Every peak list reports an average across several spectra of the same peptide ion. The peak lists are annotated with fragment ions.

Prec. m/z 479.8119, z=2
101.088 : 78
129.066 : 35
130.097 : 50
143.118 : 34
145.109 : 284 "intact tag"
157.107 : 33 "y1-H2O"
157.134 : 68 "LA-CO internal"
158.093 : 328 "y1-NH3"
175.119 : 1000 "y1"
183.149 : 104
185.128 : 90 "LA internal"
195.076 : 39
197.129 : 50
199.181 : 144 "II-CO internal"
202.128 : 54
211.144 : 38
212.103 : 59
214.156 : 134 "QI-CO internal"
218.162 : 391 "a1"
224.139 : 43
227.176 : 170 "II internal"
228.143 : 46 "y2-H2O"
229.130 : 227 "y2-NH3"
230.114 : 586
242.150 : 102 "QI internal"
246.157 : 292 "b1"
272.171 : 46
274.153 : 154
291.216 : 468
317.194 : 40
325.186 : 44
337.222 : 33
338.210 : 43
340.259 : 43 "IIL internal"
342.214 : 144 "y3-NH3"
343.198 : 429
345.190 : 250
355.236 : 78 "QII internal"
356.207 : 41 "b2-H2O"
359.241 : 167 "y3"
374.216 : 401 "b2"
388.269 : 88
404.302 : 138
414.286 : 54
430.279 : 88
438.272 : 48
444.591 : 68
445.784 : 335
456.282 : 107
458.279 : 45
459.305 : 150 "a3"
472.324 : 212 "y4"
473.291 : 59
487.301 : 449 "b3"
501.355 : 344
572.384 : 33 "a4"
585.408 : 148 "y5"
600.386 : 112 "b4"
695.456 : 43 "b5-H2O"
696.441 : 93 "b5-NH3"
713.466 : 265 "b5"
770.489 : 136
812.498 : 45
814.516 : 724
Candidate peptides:
- (itraq4)-TQIILAR [0.99]
PTMs: an iTRAQ 4-plex tag on the N-terminus
Calculated monoisotopic mass: 957.6093 Da
Matched intensity: 53%
Protein's organism: Arabidopsis thaliana
Residues whose order the peaks leave open: none

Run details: The sample was taken from Arabidopsis thaliana. The method of fragmentation was HCD.